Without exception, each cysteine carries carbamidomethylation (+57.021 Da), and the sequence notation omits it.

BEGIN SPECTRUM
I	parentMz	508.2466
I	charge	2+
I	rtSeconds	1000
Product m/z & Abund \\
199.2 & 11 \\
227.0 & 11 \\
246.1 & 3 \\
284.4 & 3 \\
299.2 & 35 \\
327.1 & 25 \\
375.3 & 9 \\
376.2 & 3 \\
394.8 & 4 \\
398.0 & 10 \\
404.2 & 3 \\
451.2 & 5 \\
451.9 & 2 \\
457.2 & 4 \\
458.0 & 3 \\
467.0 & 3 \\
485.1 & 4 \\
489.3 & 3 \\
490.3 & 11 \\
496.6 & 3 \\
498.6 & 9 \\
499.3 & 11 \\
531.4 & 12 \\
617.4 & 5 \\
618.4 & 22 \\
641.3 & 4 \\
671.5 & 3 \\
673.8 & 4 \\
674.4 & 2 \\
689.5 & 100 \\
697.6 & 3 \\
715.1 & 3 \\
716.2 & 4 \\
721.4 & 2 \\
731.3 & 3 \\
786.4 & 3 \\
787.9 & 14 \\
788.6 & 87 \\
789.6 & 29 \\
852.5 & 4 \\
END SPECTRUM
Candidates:
1. YYASGVAER (very high, 99%)
Modifications: none | Formula: C45H66N12O15 | Mass error: +1.6 ppm | Intensity explained: 50% | Observed mass: 1014.479 Da | Stretches of unproven order: G5-V6, A7-R9
Peak labels:
y(3)+: 375.3
y(5)+: 531.4
y(6)+: 618.4
y(7)+: 689.5
y(8)+: 852.5
b(2)+: 327.1
b(3)+: 398.0
b(4)+: 485.1
b(6)+: 641.3
y(7)-H2O+: 671.5
a(2)+: 299.2
parent-H2O++: 499.3
y(3)+ isotope: 376.2

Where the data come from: The study examines how salt (NaCl) concentration in the growth medium affects squalene metabolism in the thraustochytrid Thraustochytrium sp. ATCC 26185. Cells grown at 0 and 5 g/L NaCl were harvested at the point of highest specific squalene productivity and compared by fractionated proteomics. Recorded for this sample: organism: Thraustochytrium sp; strain: ATCC 26185; material: cells; treatment: NaCl 0 g/L. The proteins underwent trypsin digestion. The peptide ions were fragmented by CID. Fragments were measured at unit resolution, so match them within 0.5 m/z.